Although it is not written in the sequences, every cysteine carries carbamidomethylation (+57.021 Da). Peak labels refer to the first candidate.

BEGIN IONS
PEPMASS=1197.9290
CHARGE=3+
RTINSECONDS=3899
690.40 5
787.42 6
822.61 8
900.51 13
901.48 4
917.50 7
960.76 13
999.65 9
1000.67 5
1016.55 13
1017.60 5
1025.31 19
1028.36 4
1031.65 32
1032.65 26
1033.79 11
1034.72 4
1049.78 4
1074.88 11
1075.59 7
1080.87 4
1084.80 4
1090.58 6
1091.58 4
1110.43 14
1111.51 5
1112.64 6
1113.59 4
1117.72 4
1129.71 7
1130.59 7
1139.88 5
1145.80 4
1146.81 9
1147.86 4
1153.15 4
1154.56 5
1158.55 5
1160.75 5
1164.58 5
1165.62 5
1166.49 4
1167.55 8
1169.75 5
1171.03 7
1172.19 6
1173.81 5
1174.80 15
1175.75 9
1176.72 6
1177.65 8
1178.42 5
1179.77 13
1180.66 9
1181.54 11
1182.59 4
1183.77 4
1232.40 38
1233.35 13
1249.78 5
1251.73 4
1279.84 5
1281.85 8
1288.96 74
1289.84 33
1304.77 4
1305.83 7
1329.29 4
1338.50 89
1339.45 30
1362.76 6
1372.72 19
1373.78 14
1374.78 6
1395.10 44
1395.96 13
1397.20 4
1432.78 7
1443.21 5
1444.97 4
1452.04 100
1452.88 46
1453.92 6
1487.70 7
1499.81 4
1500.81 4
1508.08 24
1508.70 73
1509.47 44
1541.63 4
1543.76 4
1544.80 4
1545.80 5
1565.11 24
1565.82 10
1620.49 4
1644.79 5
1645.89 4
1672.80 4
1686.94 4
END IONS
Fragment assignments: y9 at 1031.65, y10 at 1146.81, y12 at 1372.72, y13 at 1487.70, y16^2 at 960.76, y17^2 at 1025.31, y18^2 at 1074.88, y20^2 at 1174.80, y21^2 at 1232.40, y22^2 at 1288.96, y23^2 at 1338.50, y24^2 at 1395.10, y25^2 at 1452.04, y26^2 at 1508.70, y27^2 at 1565.11, b6 at 690.40, b9 at 1016.55, b10 at 1129.71, b14 at 1543.76, b15 at 1672.80, b8-17 at 900.51, b9-17 at 999.65, y19^2 or b19^2 at 1110.43, b8-17 13C at 901.48, b9-17 13C at 1000.67, b9 13C at 1017.60, y9 13C at 1032.65, y10 13C at 1147.86, b14 13C at 1544.80
Candidate: GYDQLLNLVIDEAVEYLRDPEDPLTVTDETR
Certainty: confident
Next best: nothing close
PTMs: none | Bonds covered: 15 of 30 | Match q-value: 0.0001

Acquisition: organism=Chlamydomonas reinhardtii. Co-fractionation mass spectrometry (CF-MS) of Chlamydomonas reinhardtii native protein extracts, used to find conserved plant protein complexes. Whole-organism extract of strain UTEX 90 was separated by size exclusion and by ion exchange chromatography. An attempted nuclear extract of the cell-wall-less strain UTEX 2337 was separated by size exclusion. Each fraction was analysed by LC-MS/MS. Sample conditions: run type: fraction series; material: whole cells; fraction: 50. The digestion used trypsin. Note that fragmentation was by CID. Low-resolution MS/MS; allow 0.5 m/z on fragment masses.